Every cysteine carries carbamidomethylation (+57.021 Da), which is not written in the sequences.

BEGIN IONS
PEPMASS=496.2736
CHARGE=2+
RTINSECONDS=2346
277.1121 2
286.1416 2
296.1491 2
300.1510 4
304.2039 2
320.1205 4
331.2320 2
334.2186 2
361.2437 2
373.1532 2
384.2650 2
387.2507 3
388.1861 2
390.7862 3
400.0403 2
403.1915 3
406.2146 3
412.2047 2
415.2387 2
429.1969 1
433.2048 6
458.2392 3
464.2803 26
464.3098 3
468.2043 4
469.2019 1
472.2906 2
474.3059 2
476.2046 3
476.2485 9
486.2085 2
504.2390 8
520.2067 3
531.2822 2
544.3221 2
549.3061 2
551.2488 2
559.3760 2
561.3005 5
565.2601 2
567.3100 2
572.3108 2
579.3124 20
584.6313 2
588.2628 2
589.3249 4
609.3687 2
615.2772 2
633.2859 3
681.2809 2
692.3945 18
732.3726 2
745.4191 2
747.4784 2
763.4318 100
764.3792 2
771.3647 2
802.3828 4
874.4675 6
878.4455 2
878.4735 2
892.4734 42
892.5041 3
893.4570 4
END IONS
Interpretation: VEALDGFLK
Confidence: confident
Mods: none
Chemical formula: C46H74N10O14
Explained intensity: 64%
Organism: Caulobacter vibrioides
Assignments: {"b(3)": 300.1510, "int DGF": 320.1205, "int EALD": 429.1969, "int LDGF": 433.2048, "y(4)": 464.2803, "y(5)-H2O": 561.3005, "y(5)": 579.3124, "y(6)": 692.3945, "y(7)-H2O": 745.4191, "y(7)": 763.4318, "y(8)-H2O": 874.4675, "y(8)": 892.4734}

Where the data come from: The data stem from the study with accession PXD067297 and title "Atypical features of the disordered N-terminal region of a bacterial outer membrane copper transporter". The sample was obtained from Caulobacter vibrioides NA1000. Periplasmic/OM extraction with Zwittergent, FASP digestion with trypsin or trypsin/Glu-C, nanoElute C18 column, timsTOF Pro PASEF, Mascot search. Cleavage enzyme: trypsin. The peptides were measured on timsTOF Pro.